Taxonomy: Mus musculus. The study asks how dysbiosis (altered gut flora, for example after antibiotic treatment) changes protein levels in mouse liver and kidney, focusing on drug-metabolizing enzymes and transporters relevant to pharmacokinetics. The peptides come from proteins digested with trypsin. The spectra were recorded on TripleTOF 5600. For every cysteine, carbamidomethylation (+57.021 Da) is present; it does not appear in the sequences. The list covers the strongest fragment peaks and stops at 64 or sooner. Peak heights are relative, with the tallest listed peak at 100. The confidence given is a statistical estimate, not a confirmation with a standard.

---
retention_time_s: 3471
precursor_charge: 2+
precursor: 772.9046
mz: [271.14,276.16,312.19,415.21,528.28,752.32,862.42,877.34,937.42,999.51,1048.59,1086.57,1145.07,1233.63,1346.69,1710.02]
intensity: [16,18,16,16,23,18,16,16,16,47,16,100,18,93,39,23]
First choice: TPLFSGSAYFVVTR
Confidence: probable
Precursor error: -5.7 ppm
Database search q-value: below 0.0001
Protein match: Beta-1,3-galactosyl-O-glycosyl-glycoprotein beta-1,6-N-acetylglucosaminyltransferase (Gcnt1, Q09324)
Precursor neutral mass: 1543.795 Da
Residues the ladder does not order: T1-L3, S5-R14
Peak labels: {"y10": 1086.57, "y11": 1233.63, "b3": 312.19, "b5-H2O": 528.28}